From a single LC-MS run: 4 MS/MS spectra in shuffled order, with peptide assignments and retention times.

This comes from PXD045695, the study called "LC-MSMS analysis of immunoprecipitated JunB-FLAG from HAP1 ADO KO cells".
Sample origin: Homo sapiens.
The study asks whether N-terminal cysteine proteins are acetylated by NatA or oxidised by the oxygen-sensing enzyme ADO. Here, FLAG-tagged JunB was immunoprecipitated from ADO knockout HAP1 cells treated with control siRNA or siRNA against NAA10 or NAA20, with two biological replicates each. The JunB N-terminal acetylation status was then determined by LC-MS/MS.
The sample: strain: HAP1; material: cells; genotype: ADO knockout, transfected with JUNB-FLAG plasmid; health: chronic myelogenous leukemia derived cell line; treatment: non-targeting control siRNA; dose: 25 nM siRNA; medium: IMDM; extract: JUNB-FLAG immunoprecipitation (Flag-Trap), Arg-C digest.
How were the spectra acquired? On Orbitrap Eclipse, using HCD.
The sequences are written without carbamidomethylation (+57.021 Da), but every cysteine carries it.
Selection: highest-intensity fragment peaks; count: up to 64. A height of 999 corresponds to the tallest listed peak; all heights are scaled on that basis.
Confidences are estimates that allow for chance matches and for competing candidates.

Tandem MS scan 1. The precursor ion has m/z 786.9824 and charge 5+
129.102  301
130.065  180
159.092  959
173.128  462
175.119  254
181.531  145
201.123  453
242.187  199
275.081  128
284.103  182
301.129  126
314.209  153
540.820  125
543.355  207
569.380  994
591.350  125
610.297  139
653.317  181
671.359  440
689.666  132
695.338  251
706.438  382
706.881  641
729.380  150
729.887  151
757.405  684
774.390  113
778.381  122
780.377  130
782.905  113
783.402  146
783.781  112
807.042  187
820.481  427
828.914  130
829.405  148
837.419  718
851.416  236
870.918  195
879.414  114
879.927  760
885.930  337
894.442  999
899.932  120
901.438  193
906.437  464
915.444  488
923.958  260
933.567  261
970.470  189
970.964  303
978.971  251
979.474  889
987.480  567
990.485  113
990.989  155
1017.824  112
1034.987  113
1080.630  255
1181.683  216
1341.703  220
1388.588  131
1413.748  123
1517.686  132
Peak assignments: 175.119 [y1], 569.380 [y5], 706.438 [y6], 820.481 [y7], 933.567 [y8], 1080.630 [y9], 540.820 [y9^2+], 1181.683 [y10], 591.350 [y10^2+], 1341.703 [y11], 671.359 [y11^2+], 706.881 [y12^2+], 757.405 [y13^2+], 837.419 [y14^2+], 894.442 [y15^2+], 987.480 [y16^2+], 201.123 [b2], 314.209 [b3], 543.355 [b5], 729.380 [b13^2+], 851.416 [b15^2+], 879.927 [b16^2+], 915.444 [b17^2+], 979.474 [b18^2+], 653.317 [b18^3+], 828.914 [y14-17^2+], 885.930 [y15-17^2+], 978.971 [y16-17^2+], 778.381 [b14-17^2+], 870.918 [b16-18^2+], 906.437 [b17-18^2+], 970.470 [b18-18^2+], 970.964 [b18-17^2+], 173.128 [a2], 242.187 [internal IK], 275.081 [internal NC], 301.129 [internal WN], 159.092 [Imm-W], 729.887 [b13^2+ 13C]
Likeliest peptide: SIIKTPKTQDTEDDEGAQWNCTACTFLNHPALIR [firm, 99%]
RT (min): 54.1

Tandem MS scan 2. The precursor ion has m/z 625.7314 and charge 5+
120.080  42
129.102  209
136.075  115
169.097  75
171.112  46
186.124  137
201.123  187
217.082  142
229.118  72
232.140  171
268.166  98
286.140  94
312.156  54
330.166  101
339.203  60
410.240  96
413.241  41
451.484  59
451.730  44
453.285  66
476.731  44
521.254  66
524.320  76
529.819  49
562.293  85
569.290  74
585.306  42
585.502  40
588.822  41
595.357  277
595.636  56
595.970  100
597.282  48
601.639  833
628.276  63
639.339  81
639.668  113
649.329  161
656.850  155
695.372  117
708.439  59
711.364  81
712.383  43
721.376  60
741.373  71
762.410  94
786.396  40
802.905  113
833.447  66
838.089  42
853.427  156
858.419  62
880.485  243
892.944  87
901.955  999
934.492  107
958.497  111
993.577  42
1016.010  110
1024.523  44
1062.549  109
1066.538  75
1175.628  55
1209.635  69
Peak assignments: 232.140 [y2], 562.293 [y5], 649.329 [y6], 762.410 [y7], 833.447 [y8], 934.492 [y9], 1062.549 [y10], 1175.628 [y11], 656.850 [y12^2+], 721.376 [y13^2+], 802.905 [y14^2+], 853.427 [y15^2+], 569.290 [y15^3+], 901.955 [y16^2+], 601.639 [y16^3+], 958.497 [y17^2+], 639.339 [y17^3+], 1016.010 [y18^2+], 1066.538 [y19^2+], 711.364 [y19^3+], 186.124 [b2], 453.285 [b5], 524.320 [b6], 595.357 [b7], 708.439 [b8], 880.485 [b10], 993.577 [b11], 1209.635 [b13], 892.944 [y16-18^2+], 169.097 [b2-17], 171.112 [internal AV], 201.123 [internal LS], 217.082 [internal TD], 229.118 [internal DL], 268.166 [internal PAV], 286.140 [internal LGD], 312.156 [internal DLT-18], 330.166 [internal DLT], 339.203 [internal PAVA], 410.240 [internal PAVAA], 628.276 [internal PTYEH], 136.075 [Imm-Y], 639.668 [y17^3+ 13C]
Likeliest peptide: GKPAVAALGDLTDLPTYEHIQTALSSKDGR [firm, 99%]
RT (min): 59.5

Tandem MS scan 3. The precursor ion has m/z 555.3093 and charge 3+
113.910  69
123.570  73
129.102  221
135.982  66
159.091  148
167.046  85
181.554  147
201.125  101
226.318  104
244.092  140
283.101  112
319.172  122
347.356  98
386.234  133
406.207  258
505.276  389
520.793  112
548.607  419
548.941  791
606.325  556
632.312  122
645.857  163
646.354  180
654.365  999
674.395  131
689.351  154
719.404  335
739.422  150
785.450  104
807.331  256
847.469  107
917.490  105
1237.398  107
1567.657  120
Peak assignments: 319.172 [y3], 406.207 [y4], 505.276 [y5], 606.325 [y6], 719.404 [y7], 847.469 [y8], 654.365 [y12^2+], 201.125 [internal TV]
Likeliest peptide: EKVKNFAQLTVSGSR [firm, 99%]
RT (min): 27.4

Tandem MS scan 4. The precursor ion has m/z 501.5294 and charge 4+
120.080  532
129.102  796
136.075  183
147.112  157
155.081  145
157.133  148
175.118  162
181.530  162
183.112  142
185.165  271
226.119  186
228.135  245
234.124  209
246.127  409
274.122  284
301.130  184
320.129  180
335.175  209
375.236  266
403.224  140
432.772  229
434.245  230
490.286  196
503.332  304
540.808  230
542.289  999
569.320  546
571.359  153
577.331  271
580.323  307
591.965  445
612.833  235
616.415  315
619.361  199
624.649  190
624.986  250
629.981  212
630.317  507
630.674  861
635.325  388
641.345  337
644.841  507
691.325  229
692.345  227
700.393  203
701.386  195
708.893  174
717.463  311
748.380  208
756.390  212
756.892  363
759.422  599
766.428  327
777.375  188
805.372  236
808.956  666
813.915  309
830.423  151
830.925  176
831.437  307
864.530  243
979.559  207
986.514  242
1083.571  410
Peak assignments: 175.118 [y1], 375.236 [y3], 580.323 [y10^2+], 644.841 [y11^2+], 708.893 [y12^2+], 759.422 [y13^2+], 808.956 [y14^2+], 577.331 [y15^3+], 630.674 [y16^3+], 274.122 [b2], 569.320 [b5-18], 641.345 [b11-18^2+], 756.390 [b13-18^2+], 756.892 [b13-17^2+], 246.127 [a2]
Likeliest peptide: ICIVTKEGIREETVSLR [firm, 99%]
RT (min): 38.8